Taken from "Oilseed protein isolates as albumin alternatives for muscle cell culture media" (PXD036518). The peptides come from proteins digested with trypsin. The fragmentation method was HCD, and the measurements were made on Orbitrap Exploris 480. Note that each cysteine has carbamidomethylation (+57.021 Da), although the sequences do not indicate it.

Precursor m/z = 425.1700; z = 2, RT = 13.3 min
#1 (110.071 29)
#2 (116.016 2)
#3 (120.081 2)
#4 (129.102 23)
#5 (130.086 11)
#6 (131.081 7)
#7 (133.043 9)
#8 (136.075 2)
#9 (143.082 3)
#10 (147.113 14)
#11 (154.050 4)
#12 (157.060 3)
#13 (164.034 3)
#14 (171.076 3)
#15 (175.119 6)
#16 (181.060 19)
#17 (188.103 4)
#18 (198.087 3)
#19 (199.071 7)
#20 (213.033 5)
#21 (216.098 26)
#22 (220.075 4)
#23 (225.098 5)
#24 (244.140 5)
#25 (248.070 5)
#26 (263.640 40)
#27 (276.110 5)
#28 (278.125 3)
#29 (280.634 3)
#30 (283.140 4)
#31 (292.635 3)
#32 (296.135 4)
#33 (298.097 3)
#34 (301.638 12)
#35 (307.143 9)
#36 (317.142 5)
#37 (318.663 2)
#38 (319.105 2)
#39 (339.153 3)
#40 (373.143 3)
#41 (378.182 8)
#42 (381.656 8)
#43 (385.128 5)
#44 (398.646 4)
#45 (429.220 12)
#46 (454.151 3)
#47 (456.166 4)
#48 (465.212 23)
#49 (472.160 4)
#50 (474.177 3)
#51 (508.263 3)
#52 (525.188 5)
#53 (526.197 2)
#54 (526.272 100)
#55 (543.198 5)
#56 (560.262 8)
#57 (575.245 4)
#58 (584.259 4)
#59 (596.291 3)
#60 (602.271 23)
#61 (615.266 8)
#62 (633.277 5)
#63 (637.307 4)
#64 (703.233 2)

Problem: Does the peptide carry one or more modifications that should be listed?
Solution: No modification to report.

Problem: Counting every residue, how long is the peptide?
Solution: Length: 7 residues.

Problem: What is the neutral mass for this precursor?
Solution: M = (m/z − 1.00728) × 2 = 848.325 Da.

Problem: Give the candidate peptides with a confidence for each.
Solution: SCHSACK (very strong)

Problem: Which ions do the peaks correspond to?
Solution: {"y1": 147.113, "y2": 307.143, "y3": 378.182, "y4": 465.212, "y5": 602.271, "y5++": 301.638, "y6++": 381.656, "b2": 248.070, "b3": 385.128, "b4": 472.160, "b5": 543.198, "b6": 703.233, "y1-H2O": 129.102, "y1-NH3": 130.086, "y5-H2O": 584.259, "y5-H2O++": 292.635, "y6-NH3++": 373.143, "b4-H2O": 454.151, "b5-H2O": 525.188, "a2": 220.075, "internal-HSA-H2O": 278.125, "internal-HSA": 296.135, "internal-SAC": 319.105, "internal-CHSA": 456.166, "imm H": 110.071, "imm C(cam)": 133.043}

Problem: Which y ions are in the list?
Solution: y1, y2, y3, y4, y5 and y6.

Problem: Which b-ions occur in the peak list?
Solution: b2, b3, b4, b5 and b6.

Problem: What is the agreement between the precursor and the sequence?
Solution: Referenced to the computed m/z of 425.1707, the error is -1.7 ppm.

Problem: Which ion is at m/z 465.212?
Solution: The peak at m/z 465.212 is the ion y4, which here means the last 4 residues (SACK), charge 1+.